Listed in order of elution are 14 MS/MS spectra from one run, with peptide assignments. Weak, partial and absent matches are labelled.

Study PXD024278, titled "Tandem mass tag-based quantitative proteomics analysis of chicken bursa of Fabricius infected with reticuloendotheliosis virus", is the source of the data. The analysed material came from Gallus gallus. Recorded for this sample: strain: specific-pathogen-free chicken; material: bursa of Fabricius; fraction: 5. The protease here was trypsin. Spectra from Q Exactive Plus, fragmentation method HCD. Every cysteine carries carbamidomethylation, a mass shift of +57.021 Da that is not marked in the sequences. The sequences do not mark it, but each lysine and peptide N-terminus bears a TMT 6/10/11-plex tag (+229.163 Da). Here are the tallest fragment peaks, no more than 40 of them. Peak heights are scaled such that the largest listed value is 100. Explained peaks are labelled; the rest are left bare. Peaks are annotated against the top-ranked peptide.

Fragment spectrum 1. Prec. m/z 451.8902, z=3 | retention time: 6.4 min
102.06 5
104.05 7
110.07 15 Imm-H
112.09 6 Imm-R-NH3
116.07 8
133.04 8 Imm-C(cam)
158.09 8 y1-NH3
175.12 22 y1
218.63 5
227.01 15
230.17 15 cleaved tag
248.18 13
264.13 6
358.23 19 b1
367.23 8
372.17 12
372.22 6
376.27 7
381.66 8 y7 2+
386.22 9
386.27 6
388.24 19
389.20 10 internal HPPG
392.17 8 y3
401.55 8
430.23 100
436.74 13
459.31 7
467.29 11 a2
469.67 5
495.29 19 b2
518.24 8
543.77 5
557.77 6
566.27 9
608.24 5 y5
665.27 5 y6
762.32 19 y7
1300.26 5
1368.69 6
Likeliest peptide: QHPPGTDCGR
Estimated confidence: 95%
Theoretical neutral mass: 1352.6458 Da
Order not fixed by the main ion series: T6-D7, C8-G9

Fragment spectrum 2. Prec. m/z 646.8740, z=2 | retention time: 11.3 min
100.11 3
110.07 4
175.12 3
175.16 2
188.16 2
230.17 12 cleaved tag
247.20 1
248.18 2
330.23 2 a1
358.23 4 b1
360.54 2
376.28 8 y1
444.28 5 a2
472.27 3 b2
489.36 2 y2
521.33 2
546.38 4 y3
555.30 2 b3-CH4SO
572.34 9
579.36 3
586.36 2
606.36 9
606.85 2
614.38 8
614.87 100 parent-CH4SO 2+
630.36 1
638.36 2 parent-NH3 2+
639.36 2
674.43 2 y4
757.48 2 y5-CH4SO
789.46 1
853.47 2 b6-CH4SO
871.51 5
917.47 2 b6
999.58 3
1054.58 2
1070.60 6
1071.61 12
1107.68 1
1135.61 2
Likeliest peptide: QNM(ox)QGLK
Estimated confidence: 90%
Theoretical neutral mass: 1291.7324 Da
Order not fixed by the main ion series: none

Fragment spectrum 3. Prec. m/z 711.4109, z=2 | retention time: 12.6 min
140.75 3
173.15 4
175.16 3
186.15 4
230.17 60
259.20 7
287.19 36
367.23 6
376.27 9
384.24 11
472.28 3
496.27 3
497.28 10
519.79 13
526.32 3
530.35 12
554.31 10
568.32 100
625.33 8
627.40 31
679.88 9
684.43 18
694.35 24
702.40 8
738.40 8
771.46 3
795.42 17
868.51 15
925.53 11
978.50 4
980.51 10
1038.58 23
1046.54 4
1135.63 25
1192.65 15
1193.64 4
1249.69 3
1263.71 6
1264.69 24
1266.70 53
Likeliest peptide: none found

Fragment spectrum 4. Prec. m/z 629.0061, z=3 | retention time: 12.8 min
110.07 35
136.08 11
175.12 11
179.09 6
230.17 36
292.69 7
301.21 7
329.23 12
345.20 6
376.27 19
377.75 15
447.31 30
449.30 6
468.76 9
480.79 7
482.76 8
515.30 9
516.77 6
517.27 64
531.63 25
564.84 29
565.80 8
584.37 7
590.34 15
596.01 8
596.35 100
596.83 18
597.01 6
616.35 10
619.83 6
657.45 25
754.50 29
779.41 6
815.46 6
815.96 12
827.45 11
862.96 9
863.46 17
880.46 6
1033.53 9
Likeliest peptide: no peptide assigned

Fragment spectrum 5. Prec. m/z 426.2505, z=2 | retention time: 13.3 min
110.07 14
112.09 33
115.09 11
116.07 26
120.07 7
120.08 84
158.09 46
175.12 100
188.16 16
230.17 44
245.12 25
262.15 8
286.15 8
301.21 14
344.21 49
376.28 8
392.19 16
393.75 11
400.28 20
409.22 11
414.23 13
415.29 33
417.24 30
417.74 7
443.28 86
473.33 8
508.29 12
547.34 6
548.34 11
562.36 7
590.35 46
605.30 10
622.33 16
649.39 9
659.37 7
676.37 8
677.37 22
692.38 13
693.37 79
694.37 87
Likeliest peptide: no confident match

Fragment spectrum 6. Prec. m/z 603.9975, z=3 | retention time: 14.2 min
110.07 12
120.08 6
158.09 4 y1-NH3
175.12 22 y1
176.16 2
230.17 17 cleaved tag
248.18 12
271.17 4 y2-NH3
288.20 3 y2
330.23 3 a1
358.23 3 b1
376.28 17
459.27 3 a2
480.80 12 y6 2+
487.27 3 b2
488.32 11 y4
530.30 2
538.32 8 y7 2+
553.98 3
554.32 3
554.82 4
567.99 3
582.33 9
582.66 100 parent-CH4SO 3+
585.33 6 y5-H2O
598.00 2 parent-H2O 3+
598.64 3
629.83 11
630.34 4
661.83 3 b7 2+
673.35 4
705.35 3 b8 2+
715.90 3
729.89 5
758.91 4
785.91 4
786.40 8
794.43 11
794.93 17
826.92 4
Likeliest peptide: QEM(ox)TDKDSIIR
Estimated confidence: 99%
Theoretical neutral mass: 1808.9708 Da
Order not fixed by the main ion series: M3-T4, K6-D7

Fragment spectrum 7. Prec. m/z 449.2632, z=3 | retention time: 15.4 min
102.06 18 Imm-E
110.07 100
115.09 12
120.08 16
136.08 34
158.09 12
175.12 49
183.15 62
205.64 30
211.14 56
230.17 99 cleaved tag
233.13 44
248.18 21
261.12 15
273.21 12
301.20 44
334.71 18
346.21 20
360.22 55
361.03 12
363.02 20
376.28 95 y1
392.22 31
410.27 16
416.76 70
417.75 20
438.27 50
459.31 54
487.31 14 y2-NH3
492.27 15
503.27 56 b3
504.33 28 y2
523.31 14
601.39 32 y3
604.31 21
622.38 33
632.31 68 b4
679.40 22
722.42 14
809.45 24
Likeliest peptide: SADELPQK
Estimated confidence: 80%

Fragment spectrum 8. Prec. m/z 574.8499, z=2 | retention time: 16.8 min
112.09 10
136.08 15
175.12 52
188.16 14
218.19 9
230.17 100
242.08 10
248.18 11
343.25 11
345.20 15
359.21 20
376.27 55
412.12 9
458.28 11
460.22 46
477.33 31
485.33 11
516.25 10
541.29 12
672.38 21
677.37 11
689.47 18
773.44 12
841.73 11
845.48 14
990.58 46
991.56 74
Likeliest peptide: no confident match

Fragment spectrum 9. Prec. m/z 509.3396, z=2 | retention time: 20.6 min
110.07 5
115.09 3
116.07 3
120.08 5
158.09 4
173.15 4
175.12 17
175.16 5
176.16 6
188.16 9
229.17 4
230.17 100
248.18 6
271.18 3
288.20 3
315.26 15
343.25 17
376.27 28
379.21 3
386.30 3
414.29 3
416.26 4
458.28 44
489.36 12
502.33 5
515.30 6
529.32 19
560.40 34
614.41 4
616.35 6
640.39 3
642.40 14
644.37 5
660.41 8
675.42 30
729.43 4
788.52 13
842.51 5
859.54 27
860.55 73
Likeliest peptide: unidentified

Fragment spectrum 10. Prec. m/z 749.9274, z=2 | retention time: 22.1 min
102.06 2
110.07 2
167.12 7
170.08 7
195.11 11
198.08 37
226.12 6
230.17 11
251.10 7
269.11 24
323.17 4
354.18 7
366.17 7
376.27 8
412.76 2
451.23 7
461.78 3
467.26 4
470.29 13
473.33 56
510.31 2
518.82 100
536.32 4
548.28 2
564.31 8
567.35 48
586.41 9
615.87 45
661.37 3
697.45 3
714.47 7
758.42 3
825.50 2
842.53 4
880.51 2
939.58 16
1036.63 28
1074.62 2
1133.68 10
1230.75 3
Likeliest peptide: not identified

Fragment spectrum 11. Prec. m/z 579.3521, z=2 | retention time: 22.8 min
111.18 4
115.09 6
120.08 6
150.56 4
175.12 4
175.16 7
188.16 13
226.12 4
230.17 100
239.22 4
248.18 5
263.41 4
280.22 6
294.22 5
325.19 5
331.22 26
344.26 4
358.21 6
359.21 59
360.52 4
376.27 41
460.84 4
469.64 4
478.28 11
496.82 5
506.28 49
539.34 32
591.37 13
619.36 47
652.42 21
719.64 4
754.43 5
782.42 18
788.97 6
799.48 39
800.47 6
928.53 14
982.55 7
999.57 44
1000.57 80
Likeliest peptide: no confident match

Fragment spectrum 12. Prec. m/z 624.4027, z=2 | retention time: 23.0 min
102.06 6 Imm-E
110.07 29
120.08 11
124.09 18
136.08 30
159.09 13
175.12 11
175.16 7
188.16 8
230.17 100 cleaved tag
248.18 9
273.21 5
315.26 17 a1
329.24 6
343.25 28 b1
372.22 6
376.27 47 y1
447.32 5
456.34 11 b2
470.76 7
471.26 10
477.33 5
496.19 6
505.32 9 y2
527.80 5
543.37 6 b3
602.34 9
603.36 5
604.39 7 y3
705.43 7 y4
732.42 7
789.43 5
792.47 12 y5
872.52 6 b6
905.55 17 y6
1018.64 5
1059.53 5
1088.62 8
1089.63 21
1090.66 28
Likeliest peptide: ILSTVEK
Estimated confidence: 90%
Theoretical neutral mass: 1246.7902 Da
Order not fixed by the main ion series: none

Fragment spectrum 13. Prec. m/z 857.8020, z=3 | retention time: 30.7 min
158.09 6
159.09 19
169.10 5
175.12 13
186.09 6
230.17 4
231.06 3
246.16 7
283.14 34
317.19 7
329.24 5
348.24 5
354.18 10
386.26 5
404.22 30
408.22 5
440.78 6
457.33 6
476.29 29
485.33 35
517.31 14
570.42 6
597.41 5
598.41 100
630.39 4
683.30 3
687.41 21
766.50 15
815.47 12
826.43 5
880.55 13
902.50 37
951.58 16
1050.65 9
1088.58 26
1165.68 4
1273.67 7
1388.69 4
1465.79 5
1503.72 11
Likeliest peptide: unknown

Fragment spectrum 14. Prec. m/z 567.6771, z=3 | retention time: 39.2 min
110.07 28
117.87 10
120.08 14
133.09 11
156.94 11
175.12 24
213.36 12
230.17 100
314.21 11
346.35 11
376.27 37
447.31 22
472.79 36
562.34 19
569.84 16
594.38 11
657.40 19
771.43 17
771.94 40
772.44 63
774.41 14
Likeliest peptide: unidentified